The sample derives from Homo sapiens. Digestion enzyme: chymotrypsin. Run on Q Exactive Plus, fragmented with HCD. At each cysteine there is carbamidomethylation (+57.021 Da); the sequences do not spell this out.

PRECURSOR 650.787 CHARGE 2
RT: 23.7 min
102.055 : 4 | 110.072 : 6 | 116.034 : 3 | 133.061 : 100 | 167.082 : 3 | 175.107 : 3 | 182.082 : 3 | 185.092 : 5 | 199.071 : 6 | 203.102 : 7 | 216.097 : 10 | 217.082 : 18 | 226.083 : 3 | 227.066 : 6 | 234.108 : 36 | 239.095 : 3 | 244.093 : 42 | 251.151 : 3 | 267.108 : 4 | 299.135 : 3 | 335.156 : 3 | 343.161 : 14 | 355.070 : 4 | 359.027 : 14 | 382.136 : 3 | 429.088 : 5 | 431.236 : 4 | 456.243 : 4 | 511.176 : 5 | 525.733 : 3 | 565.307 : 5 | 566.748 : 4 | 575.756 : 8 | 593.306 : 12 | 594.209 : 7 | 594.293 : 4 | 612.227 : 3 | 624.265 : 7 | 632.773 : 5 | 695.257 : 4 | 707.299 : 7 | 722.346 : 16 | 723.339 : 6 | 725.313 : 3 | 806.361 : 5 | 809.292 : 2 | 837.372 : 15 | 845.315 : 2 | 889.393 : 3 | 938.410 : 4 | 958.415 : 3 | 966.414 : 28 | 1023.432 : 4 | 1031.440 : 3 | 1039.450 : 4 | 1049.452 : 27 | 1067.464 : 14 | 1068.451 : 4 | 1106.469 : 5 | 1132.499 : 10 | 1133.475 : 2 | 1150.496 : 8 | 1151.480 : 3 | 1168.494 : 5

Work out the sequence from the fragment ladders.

The neutral mass is 1299.559 Da for the 2+ precursor at m/z 650.787.

y series | from C-terminus | start H2O + H+ (19.018):
y1 133.061: +114.043 = N
y2 234.108: +101.047 = T
y3 335.156: +101.048 = T
y ion 958.415: +623.259 = an unassigned stretch
From the last y ion to the whole peptide (MH+): 342.15 = an unassigned stretch

Take a proton (1.007) as the start and read the b series from the N-terminus:
b2 244.093: +243.086 = tentatively D + Q, or E + N, or G + W, order unknown
b3 343.161: +99.068 = V
b4 456.243: +113.082 = L/I
b5 593.306: +137.063 = H
b6 722.346: +129.040 = E
b7 837.372: +115.026 = D
b8 966.414: +129.042 = E
b9 1067.464: +101.050 = T
MH+ minus water minus the last b ion: 215.09 = tentatively N + T, or Q + S, order unknown

Putting the steps together: [243.086 Da]VLHEDETTN. This is not a full sequence. L stands for leucine or isoleucine, which have the same mass.

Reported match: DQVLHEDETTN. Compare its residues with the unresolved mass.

DQ weighs 243.086, for the gap of 243.086.
Total: 1299.558 Da calculated, 1299.559 Da from the precursor.

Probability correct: 99%
Peak annotations: 102.055 [imm. E] | 110.072 [imm. H] | 116.034 [y1-NH3] | 133.061 [y1] | 175.107 [internal TT-CO] | 185.092 [internal TT-H2O] | 203.102 [internal TT] | 216.097 [a2] | 217.082 [y2-NH3] | 226.083 [b2-H2O] | 227.066 [b2-NH3] | 234.108 [y2] | 244.093 [b2] | 251.151 [internal LH] | 267.108 [internal HE] | 335.156 [y3] | 343.161 [b3] | 382.136 [internal HED] | 456.243 [b4] | 511.176 [internal HEDE] | 565.307 [a5] | 575.756 [b10-H2O++] | 593.306 [b5] | 722.346 [b6] | 837.372 [b7] | 958.415 [y8] | 966.414 [b8] | 1049.452 [b9-H2O] | 1067.464 [b9] | 1150.496 [b10-H2O] | 1151.480 [b10-NH3]